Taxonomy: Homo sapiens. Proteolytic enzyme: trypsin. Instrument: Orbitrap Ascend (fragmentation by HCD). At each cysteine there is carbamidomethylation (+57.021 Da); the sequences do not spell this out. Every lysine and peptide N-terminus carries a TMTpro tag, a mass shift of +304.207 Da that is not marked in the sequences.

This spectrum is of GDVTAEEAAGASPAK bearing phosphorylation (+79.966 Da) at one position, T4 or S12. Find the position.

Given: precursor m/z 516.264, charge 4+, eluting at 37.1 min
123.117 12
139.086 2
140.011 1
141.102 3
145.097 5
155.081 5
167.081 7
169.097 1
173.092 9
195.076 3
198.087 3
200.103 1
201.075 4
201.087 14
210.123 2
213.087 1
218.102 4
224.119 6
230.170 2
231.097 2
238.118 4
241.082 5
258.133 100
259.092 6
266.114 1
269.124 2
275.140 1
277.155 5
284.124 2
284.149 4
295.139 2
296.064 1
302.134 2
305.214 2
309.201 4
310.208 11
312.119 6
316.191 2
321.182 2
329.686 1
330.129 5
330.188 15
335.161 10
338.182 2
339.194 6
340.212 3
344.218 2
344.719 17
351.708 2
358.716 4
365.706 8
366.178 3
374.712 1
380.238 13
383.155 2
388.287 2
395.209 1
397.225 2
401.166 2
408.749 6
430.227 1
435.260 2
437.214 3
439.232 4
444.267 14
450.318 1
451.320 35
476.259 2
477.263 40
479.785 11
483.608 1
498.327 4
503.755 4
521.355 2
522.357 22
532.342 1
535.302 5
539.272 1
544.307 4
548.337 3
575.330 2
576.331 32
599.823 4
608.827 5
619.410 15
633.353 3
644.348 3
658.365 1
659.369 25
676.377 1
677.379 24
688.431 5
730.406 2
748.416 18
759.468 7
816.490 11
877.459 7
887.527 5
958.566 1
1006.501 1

The answer is S12, corresponding to GDVTAEEAAGAS[+79.9663]PAK. ion(s): b4 at 677.379, b5 at 748.416 and b6 at 877.459 | fits: S12 | does not fit: T4.

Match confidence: 0.99
Labelled peaks: 477.263 = b2, 451.320 = y1, 576.331 = b3, 659.369 = b4-18, 677.379 = b4, 522.357 = y2, 748.416 = b5, 344.719 = y4-98^2, 619.410 = y3, 444.267 = y7-98^2, 201.087 = int. AE, 380.238 = y5-98^2, 310.208 = y3^2, 816.490 = y6-98, 479.785 = y8-98^2, 173.092 = int. TA, 759.468 = y5-98, 877.459 = b6, 259.092 = int. EE, 408.749 = y6-98^2, 312.119 = int. AEE-18, 330.129 = int. AEE, 608.827 = y10-98^2, 145.097 = int. TA-28, 887.527 = y7-98, 155.081 = int. TA-18, 241.082 = int. EE-18, 688.431 = y4-98, 544.307 = y9-98^2, 548.337 = a3, 141.102 = int. PA-28, 644.348 = y11-98^2, 305.214 = cleaved tag, 401.166 = int. AEEA, 284.124 = int. TAE-18, 730.406 = b5-18, 231.097 = int. EE-28, 302.134 = int. TAE, 200.103 = int. AAG, 169.097 = int. PA, 958.566 = y8-98, 1006.501 = b7, 296.064 = int. GAS[+79.9663]